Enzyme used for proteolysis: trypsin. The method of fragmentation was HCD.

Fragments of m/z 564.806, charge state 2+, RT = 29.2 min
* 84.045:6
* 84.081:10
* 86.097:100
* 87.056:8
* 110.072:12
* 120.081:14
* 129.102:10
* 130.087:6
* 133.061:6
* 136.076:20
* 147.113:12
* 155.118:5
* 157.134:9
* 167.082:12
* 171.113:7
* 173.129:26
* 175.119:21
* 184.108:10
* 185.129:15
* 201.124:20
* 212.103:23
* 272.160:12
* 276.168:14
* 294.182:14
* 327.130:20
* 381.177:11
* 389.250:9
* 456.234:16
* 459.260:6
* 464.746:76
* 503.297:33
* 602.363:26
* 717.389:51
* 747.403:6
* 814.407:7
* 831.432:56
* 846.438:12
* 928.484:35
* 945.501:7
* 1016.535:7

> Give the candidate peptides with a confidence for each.
* LSPNDVNITR | very high, 99%

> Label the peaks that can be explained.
{"imm. L/I": 86.097, "imm. N": 87.056, "a2": 173.129, "y1": 175.119, "internal PN-CO": 184.108, "b2": 201.124, "internal PN": 212.103, "y2": 276.168, "internal PND": 327.130, "y3": 389.250, "y8-NH3(2+)": 456.234, "y8(2+)": 464.746, "y4": 503.297, "y5": 602.363, "y6": 717.389, "y7-NH3": 814.407, "y7": 831.432, "y8": 928.484}

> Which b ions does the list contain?
b2.

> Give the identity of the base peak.
You are looking at imm. L/I at m/z 86.097, which corresponds to the immonium ion of leucine or isoleucine.

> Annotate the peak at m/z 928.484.
That's y8 at m/z 928.484, in other words the last 8 residues (PNDVNITR), charge 1+.

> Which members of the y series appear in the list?
y1, y2, y3, y4, y5, y6, y7 and y8.